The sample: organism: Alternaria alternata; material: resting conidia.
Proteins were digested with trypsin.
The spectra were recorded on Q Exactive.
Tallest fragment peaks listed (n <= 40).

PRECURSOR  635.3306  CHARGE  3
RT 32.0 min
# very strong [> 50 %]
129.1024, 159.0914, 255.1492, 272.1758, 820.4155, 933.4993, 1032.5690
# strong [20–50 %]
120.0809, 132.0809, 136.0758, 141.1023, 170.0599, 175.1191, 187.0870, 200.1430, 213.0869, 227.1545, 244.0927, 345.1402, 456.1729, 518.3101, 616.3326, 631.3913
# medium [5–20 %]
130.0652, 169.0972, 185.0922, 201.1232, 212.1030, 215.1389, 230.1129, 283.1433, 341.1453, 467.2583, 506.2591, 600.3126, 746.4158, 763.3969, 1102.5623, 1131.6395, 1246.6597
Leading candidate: WIETQDVVLGEKTTER
Confidence: almost certain, 99%
Modifications: none
Chemical formula: C83H134N22O29
Calculated monoisotopic mass: 1902.9687 Da
Matched intensity: 46%
Bonds covered: 8 of 15
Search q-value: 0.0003
Peaks accounted for: 159.0914 imm(W); 175.1191 y1; 212.1030 internal TQ-H2O; 230.1129 internal TQ; 244.0927 internal QD; 272.1758 a2; 345.1402 internal TQD; 467.2583 y8++; 506.2591 y4; 763.3969 y6; 820.4155 y7; 933.4993 y8; 1032.5690 y9; 1131.6395 y10; 1246.6597 y11